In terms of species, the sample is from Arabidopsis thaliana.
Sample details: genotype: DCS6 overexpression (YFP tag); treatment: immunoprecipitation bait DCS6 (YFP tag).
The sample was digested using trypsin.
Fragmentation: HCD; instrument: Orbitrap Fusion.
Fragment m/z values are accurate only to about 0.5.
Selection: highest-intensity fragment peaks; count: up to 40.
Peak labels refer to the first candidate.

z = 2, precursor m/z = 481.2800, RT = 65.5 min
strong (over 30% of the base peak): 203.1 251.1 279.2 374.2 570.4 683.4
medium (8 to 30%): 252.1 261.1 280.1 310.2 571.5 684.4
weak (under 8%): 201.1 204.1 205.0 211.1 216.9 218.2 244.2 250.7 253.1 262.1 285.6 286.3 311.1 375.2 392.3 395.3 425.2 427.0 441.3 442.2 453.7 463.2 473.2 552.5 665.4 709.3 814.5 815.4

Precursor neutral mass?
The expression (m/z − 1.00728) × 2 evaluates to 960.545 Da.

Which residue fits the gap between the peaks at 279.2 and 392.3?
gap=113.1; residue=leucine or isoleucine (L/I); residue mass=113.1

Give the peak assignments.
y2 +GK	204.1
y4 +IG	374.2
y5 +V	473.2
y6 +P	570.4
y7 +I	683.4
y8 +M	814.5
b2 +FM	279.2
b3 +I	392.3
b8	815.4
y3-NH3	244.2
y7-H2O	665.4
a2	251.1
b2-H2O or y3	261.1
y6 13C	571.5
y7 13C	684.4

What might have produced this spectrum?
FMIPVIGGK (99%)

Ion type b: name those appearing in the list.
b2, b3 and b8.

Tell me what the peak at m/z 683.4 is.
The annotation at m/z 683.4 is y7, which stands for the last 7 residues (IPVIGGK), charge 1+.

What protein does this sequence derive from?
High mobility group B protein 9 (HMGB9, Q9SGS2), residues 59 to 67 (shared; other genes: 1).